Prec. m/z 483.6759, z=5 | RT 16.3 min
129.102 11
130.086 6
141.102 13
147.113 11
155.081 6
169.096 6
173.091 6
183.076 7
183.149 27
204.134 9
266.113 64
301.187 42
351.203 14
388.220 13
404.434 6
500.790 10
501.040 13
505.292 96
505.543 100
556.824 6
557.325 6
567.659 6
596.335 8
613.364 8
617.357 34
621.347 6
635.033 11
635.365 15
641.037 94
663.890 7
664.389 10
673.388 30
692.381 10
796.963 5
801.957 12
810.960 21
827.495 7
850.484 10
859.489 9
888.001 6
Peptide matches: {"EGPLPAARPAGATLERPKTLSPGK": "90%"}
Formula: C106H180N32O32
Calculated mass: 2413.3441 Da
Mass error: -0.4 ppm
Bonds covered: 11 of 23
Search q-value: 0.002
Organism: Homo sapiens
Residues the ladder does not order: E1-L4, A7-A12, E15-R16, P17-L20
Fragment annotation:
147.113,y(1)
204.134,y(2)
301.187,y(3)
388.220,y(4)
827.495,y(8)
556.824,y(10) 2+
613.364,y(11) 2+
663.890,y(12) 2+
617.357,y(18) 3+
641.037,y(19) 3+
673.388,y(20) 3+
129.102,y(1)-H2O
130.086,y(1)-NH3
266.113,b(3)-H2O
141.102,internal-PA-CO
155.081,internal-GP
169.096,internal-PA
173.091,internal-AT
557.325,y(10) 2+ iso1
664.389,y(12) 2+ iso1

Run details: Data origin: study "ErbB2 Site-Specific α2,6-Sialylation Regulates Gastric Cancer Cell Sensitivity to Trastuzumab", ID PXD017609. Organism of origin: Homo sapiens. The sample: material: ErbB2 immunoprecipitate, gel band. The peptides come from proteins digested with trypsin. Mass spectrometer Orbitrap Fusion, fragmentation HCD.